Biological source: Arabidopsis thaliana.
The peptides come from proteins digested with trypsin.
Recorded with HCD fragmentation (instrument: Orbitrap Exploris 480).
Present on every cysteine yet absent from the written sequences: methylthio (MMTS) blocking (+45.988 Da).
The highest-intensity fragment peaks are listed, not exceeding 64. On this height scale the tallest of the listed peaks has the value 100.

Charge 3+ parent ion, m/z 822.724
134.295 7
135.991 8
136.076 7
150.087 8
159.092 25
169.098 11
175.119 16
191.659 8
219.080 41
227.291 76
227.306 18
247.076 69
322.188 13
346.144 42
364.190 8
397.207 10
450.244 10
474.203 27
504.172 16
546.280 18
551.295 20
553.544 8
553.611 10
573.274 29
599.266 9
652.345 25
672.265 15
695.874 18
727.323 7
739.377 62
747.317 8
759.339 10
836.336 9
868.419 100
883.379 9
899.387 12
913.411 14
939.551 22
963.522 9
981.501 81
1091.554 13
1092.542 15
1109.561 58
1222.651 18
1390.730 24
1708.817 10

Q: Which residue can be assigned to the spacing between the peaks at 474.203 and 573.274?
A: That is a gap of 99.071, so it matches valine (V) (residue mass 99.068).

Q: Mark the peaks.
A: 159.092: imm W; 169.098: PA internal; 175.119: y1; 219.080: a2; 247.076: b2; 322.188: y2; 346.144: b3; 397.207: DPAL internal; 450.244: y3; 474.203: b5; 504.172: WSDD internal; 546.280: y9-H2O++; 551.295: y4; 573.274: b6; 652.345: y5; 695.874: y12++; 739.377: y6; 868.419: y7; 981.501: y8; 1091.554: y9-H2O; 1092.542: y9-NH3; 1109.561: y9; 1222.651: y10; 1390.730: y12

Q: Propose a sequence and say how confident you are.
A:
- DMVAGVWSDDPALQLESTTQFR	99%

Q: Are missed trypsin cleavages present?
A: No missed cleavages.